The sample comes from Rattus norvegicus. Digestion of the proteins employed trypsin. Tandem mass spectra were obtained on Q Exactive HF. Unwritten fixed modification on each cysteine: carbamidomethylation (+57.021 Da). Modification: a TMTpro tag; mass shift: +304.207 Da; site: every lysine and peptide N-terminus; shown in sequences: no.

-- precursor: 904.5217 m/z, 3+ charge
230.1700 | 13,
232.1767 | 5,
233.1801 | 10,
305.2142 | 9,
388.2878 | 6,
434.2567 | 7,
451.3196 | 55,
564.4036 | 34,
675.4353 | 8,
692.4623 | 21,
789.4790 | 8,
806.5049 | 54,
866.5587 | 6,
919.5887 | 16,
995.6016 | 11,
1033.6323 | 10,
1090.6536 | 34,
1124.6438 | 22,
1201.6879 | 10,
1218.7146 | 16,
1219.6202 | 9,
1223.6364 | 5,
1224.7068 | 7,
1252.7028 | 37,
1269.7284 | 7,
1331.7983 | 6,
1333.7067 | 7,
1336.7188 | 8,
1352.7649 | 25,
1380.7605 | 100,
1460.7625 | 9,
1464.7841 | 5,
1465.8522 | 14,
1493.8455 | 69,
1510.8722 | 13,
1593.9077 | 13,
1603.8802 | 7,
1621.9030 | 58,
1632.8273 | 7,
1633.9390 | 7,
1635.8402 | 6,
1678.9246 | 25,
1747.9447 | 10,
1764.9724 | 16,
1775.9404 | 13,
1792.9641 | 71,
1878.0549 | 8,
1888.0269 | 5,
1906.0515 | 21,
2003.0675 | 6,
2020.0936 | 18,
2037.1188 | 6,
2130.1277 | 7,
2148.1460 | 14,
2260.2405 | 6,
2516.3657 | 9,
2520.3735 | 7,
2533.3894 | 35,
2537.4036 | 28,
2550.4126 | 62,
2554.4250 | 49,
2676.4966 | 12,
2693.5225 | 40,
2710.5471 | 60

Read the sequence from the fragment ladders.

The precursor at m/z 904.5217 with charge 3+ has a neutral mass of 2710.543 Da.

y ions: C-terminus first, starting mass water plus a proton (19.018):
y1 451.3196: +432.3018 = K(+304.21)
y2 564.4036: +113.0840 = L/I
y3 692.4623: +128.0587 = Q
y4 806.5049: +114.0426 = N
y5 919.5887: +113.0838 = L/I
y6 1033.6323: +114.0436 = N
y7 1090.6536: +57.0213 = G
y8 1218.7146: +128.0610 = Q
y9 1331.7983: +113.0837 = L/I
From the end of the y ladder to the whole peptide (MH+): 1379.75 = an open gap

The b ions, taken from the N-terminus, build up from a proton (1.007):
b1 434.2567: +433.2494 = E with the terminal +304.21
b2 866.5587: +432.3020 = K(+304.21)
b3 995.6016: +129.0429 = E
b4 1124.6438: +129.0422 = E
b5 1252.7028: +128.0590 = Q
b6 1380.7605: +128.0577 = Q
b7 1493.8455: +113.0850 = L/I
b8 1621.9030: +128.0575 = Q
b9 1678.9246: +57.0216 = G
b10 1792.9641: +114.0395 = N
b11 1906.0515: +113.0874 = L/I
b12 2020.0936: +114.0421 = N
b13 2148.1460: +128.0524 = Q
MH+ - H2O - last b ion: 545.39 = possibly K(+304.21) + L/I

The peptide matched here is EKEEQQLQGNINQLK; its mass is calculated as 2710.544 Da. The mass differences alone cannot distinguish L from I.

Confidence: 99%
Assigned peaks: tag ion = 305.21, b1 = 434.26, y1 = 451.32, y2 = 564.40, y3-17 = 675.44, y3 = 692.46, y4-17 = 789.48, y4 = 806.50, b2 = 866.56, y5 = 919.59, b3 = 995.60, y6 = 1033.63, y7 = 1090.65, b4 = 1124.64, y8-17 = 1201.69, y8 = 1218.71, a5 = 1224.71, b5 = 1252.70, y9 = 1331.80, a6 = 1352.76, b6 = 1380.76, a7 = 1465.85, b7 = 1493.85, a8 = 1593.91, b8-18 = 1603.88, b8 = 1621.90, b9 = 1678.92, a10 = 1764.97, b10-17 = 1775.94, b10 = 1792.96, a11 = 1878.05, b11-18 = 1888.03, b11 = 1906.05, b12-17 = 2003.07, b12 = 2020.09, b13-18 = 2130.13, b13 = 2148.15